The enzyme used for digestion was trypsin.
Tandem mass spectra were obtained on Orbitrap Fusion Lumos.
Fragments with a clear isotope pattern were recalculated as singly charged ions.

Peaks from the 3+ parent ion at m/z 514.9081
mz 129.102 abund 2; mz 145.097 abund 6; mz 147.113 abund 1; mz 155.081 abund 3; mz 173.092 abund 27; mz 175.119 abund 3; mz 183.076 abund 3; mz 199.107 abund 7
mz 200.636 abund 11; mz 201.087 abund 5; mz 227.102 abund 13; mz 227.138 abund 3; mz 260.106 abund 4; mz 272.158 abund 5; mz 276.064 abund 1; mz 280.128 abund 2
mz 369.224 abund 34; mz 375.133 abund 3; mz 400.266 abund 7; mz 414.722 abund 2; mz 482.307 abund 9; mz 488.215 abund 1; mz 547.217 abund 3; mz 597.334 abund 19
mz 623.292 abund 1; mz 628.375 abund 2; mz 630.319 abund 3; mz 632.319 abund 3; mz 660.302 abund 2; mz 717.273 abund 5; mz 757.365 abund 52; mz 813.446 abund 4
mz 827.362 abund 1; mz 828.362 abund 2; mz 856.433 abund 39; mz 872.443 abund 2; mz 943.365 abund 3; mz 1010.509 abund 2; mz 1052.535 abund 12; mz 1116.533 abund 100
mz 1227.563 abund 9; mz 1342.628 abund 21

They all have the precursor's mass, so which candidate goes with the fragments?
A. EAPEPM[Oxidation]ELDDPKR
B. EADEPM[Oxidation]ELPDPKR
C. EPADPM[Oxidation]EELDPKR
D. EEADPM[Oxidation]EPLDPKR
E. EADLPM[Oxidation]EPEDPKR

Selected: A, EAPEPM[Oxidation]ELDDPKR. b and y ions matched to peaks: 9 for A, 5 for B, 6 for C, 4 for D and 5 for E.

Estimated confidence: 99%
Annotated peaks:
175.119 → y1 +R
400.266 → y3 +PK
200.636 → y3(2+)
630.319 → y5 +DD
872.443 → y7 +EL
1116.533 → y9 +PM[Oxidation]
623.292 → y10(2+) +E
1342.628 → y11 +P
201.087 → b2 +EA
1052.535 → y9-CH4SO
1227.563 → y10-H2O
183.076 → b2-H2O
280.128 → b3-H2O
173.092 → a2
199.107 → internal-PE-CO
227.102 → internal-PE
717.273 → internal-PM[Oxidation]ELDD